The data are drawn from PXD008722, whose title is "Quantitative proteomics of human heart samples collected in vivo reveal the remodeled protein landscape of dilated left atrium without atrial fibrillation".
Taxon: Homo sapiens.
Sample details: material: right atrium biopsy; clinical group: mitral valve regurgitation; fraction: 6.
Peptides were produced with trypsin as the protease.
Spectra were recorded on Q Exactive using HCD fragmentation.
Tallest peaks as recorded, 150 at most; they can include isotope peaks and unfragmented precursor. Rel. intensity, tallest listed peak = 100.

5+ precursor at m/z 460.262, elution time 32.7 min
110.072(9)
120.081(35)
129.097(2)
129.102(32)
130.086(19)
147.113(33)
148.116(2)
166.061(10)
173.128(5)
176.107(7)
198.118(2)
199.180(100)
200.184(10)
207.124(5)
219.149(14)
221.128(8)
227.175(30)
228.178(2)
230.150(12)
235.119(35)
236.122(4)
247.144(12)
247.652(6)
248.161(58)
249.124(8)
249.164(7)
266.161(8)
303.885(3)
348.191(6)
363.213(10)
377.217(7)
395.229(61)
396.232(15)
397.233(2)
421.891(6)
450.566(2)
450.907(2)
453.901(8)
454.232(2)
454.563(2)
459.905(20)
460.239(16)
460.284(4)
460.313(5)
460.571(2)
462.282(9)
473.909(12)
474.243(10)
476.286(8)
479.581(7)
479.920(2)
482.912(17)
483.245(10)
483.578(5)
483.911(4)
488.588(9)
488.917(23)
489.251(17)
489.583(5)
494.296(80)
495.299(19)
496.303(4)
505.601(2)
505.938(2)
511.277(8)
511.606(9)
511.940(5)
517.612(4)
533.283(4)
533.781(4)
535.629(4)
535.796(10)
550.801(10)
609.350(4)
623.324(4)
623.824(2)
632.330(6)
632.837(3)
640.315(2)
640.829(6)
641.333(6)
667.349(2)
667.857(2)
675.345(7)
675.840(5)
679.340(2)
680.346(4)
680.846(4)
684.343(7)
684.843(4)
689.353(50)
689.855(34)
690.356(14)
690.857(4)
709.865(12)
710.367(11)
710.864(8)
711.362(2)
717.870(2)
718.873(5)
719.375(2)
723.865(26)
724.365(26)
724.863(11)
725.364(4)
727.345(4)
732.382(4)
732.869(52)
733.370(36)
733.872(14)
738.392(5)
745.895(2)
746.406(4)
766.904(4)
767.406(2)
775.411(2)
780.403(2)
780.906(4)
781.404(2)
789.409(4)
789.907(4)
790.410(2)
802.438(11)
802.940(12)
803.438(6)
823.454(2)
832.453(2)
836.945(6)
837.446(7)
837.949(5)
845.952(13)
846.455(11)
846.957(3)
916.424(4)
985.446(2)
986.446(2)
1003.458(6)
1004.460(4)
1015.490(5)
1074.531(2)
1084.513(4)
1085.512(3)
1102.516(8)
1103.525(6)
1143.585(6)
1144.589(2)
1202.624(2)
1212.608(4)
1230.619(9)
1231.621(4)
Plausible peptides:
1. LLPHKVFEGNRPTNSIVFTK - 0.90
Molecular formula: C106H169N29O28; Calculated monoisotopic mass: 2296.2692 Da; Matched intensity: 49%; Protein: Glucose-6-phosphate isomerase (GPI, P06744); Position in protein: 462-481; Observed mass: 2296.274 Da; Residues the ladder does not order: P3-N14
Fragment annotation: 199.180 (a2) | 494.296 (y4) | 395.229 (y3) | 248.161 (y2) | 235.119 (int. PH) | 120.081 (immonium F) | 147.113 (y1) | 129.102 (y1-H2O) | 227.175 (b2) | 495.299 (y4 isotope) | 130.086 (y1-NH3) | 396.232 (y3 isotope) | 219.149 (int. VF-CO) | 845.952 (b15(2+)) | 230.150 (y2-H2O) | 802.940 (b14(2+) isotope) | 247.144 (int. VF) | 802.438 (b14(2+)) | 846.455 (b15(2+) isotope) | 363.213 (int. PHK) | 200.184 (a2 isotope) | 462.282 (int. PHKV) | 110.072 (immonium H) | 266.161 (int. HK) | 221.128 (int. FT-CO) | 476.286 (y4-H2O) | 249.124 (int. FT) | 249.164 (y2 isotope) | 837.446 (b15-H2O(2+) isotope) | 377.217 (y3-H2O) | 836.945 (b15-H2O(2+)) | 247.652 (y4(2+)) | 348.191 (int. VFT) | 803.438 (b14(2+) 2nd isotope) | 207.124 (int. PH-CO) | 738.392 (int. PHKVFE) | 837.949 (b15-H2O(2+) 2nd isotope) | 496.303 (y4 2nd isotope) | 609.350 (int. PHKVF) | 236.122 (int. PH isotope) | 846.957 (b15(2+) 2nd isotope) | 228.178 (b2 isotope) | 397.233 (y3 2nd isotope) | 198.118 (y3(2+)) | 148.116 (y1 isotope)